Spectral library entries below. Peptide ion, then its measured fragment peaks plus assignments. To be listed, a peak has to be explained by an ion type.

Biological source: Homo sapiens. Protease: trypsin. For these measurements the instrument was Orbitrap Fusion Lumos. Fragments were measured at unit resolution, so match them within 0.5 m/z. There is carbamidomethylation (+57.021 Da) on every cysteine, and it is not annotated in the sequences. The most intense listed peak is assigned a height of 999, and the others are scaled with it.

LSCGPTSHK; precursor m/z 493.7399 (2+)
-----
147.07		231 y1
173.18		454 a2
183.14		136 b2-H2O
201.09		410 b2
343.21		331 b3-H2O
371.18		155 y3
393.83		679 y7^2
437.39		849 y8^2
472.15		240 y4
484.43		539 p-H2O^2
569.34		320 y5
626.29		999 y6
627.33		363 y6 iso1
786.30		743 y7
787.43		319 y7 iso1
873.43		862 y8
874.46		263 y8 iso1
-----
ID confidence: 99%

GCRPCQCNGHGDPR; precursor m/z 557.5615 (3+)
-----
175.09		95 y1
272.13		914 y2
517.37		91 b8^2
520.86		86 y9^2
614.22		85 b10^2 or b5-NH3
700.42		999 b12^2
1090.44		86 b9
-----
ID confidence: 95%